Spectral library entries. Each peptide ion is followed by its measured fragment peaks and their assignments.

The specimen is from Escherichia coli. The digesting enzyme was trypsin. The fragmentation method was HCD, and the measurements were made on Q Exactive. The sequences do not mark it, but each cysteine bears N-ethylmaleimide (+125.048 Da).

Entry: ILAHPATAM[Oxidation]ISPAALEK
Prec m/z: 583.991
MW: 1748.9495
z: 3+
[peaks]
{110.072, 6504} <imm H>
{120.081, 1249}
{121.078, 945}
{129.102, 4751} <y1-H2O>
{130.086, 1442} <y1-NH3>
{131.096, 8311}
{136.076, 1038}
{141.102, 837} <internal PA-CO>
{147.113, 1016} <y1>
{163.583, 875}
{165.969, 699}
{169.097, 1677} <internal PA>
{169.133, 827}
{175.490, 779}
{181.108, 749} <internal AH-CO>
{181.410, 727}
{184.205, 697}
{185.091, 724} <internal SP>
{189.114, 1204}
{191.076, 3623}
{199.180, 3230} <a2>
{209.103, 902} <internal AH>
{210.900, 820}
{217.039, 1378}
{221.144, 928}
{221.696, 3394}
{227.174, 1343} <b2>
{240.134, 5015} <internal PAA>
{276.156, 1107} <y2>
{287.980, 717}
{290.116, 849}
{304.015, 881}
{304.046, 1218}
{322.186, 1248} <internal LAH>
{325.221, 927}
{327.162, 713}
{353.219, 1036} <internal PAAL>
{389.239, 1033} <y3>
{435.275, 1102} <b4>
{440.249, 903}
{531.313, 1102} <y5>
{628.367, 10000} <y6>
{715.400, 4946} <y7>
{755.471, 781}
{757.433, 1019} <b8-H2O>
{775.443, 3633} <b8>
{828.484, 1163} <y8>
{831.324, 1228}
{922.478, 4282} <b9>
{938.552, 717}
{975.530, 1134} <y9>
{979.419, 1794}
{1143.606, 1064}
Chance of being right: 0.99